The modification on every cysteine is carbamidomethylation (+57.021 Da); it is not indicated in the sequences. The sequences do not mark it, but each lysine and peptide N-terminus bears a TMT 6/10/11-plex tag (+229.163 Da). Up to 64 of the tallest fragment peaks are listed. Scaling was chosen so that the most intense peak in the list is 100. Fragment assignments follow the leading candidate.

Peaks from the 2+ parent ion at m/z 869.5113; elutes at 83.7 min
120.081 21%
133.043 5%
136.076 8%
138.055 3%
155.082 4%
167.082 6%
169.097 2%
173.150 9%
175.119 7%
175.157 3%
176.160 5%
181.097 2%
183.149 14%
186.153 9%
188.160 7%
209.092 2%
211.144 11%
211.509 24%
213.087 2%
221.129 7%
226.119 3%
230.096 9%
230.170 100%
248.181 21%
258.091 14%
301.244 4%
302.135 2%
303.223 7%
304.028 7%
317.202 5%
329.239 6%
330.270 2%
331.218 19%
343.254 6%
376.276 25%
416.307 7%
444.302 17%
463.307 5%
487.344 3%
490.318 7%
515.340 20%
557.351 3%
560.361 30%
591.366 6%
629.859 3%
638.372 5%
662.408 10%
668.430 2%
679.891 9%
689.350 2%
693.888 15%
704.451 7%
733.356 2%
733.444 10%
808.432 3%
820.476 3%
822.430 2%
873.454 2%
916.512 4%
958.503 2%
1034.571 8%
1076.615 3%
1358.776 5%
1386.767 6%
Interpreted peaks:
376.276 y1 +K
490.318 y2 +N
591.366 y3 +T
704.451 y4 +L
1076.615 y8
331.218 b1 +T
444.302 b2 +L
515.340 b3 +A
662.408 b4 +F
733.444 b5 +A
820.476 b6 +S
1034.571 b8 +VD
303.223 a1
416.307 a2
487.344 a3
302.135 internal-SVD
120.081 immonium F
230.170 whole tag
Rank 1: TLAFASVDLTNK - 0.99
PTMs: only the fixed ones
Theoretical neutral mass: 1737.0078 Da
Precursor error: +0.1 ppm
Share of listed intensity explained: 47%
Cleavages seen: 10 of 11
Organism: Mus musculus
Order taken from the database: V7-D8

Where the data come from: Taxonomy: Mus musculus. Cleavage enzyme: trypsin. Spectra were acquired on Q Exactive HF.